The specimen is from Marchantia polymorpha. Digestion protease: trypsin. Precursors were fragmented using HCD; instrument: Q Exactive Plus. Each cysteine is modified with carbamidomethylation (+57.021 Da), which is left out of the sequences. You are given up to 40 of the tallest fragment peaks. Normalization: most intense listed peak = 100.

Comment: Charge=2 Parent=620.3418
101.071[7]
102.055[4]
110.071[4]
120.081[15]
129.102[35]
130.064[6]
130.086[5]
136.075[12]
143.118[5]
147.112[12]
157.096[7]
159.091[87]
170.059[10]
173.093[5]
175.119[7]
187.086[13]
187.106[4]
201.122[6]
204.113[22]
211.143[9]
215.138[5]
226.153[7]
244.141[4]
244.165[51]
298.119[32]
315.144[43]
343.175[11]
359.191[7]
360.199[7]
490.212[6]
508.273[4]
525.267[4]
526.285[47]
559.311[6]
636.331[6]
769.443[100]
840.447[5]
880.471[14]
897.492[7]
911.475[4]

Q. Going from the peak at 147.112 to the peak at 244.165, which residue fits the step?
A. Here the gap is 97.053, a match for proline (P) with its residue mass of 97.053.

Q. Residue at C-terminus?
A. Lysine, symbol K.

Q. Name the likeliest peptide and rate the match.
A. GVWQPLTVDPK
Match confidence: 99%
Could also be: -

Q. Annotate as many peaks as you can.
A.
769.443	y7+
159.091	immonium W
244.165	y2+
526.285	int. PLTVD
315.144	int. WQ
129.102	a2+
880.471	y8-NH3+
147.112	y1+
343.175	b3+
211.143	int. PL
359.191	y3+
226.153	y2-H2O+
157.096	b2+
101.071	immonium Q
559.311	y5+
201.122	int. TV
130.086	y1-NH3+
215.138	int. LT

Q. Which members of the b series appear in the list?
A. b2 and b3.

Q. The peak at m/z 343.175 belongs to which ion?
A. m/z 343.175 represents b3+, namely the first 3 residues (GVW), charge 1+.